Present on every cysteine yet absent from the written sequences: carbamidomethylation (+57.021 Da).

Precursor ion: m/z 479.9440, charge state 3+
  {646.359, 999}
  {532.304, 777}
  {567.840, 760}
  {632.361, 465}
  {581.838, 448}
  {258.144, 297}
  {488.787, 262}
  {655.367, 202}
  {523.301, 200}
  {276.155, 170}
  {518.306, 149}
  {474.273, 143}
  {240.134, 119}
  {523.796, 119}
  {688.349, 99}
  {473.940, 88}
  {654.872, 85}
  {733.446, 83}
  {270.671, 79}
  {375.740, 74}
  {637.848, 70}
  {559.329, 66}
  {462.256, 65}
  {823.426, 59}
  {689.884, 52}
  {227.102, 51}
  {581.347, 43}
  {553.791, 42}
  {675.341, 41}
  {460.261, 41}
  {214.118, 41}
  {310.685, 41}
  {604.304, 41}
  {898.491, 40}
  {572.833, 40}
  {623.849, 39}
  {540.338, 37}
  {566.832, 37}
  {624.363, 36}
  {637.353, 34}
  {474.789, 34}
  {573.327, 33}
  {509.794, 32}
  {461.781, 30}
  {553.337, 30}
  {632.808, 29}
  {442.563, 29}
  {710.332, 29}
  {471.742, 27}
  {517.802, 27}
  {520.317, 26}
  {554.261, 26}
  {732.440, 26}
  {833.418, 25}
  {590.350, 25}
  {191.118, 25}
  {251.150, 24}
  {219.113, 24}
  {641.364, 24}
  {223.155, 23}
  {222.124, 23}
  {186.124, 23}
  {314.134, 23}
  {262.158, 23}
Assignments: b11^2 at 646.359, b9^2 at 532.304, y11-H2O^2 at 632.361, b10^2 at 581.838, y2-H2O at 258.144, b8^2 at 488.787, y2 at 276.155, prec-NH3^3 at 474.273, y6 at 688.349, prec-H2O^3 at 473.940, b6-NH3 at 733.446, b4^2 at 270.671, b6^2 at 375.740, b11-NH3^2 at 637.848, y4 at 462.256, internal PE at 227.102, b5-NH3^2 at 310.685, y8 at 898.491, b10-H2O^2 at 572.833, b4 at 540.338, b11-H2O^2 at 637.353, b10-NH3^2 at 573.327, y11^2 at 641.364, internal PES at 314.134, b4-NH3^2 at 262.158
Proposed peptides:
  RQVRPLPESVEK | almost certain
Elemental formula: C62H108N20O19 | Mass error: +0.1 ppm | Share of listed intensity explained: 62% | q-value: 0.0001 | Source protein: MICOS complex subunit mic19 (CTHT_0012250, G0S140) | Position in protein: 113-124 | Taxon: Chaetomium thermophilum | Stretches of unproven order: Q2-R4, P5-L6, P7-E8

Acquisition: The sample was prepared from Thermochaetoides thermophila. Protease for the digest: trypsin. Note that the data were acquired on Orbitrap Fusion Lumos with HCD fragmentation.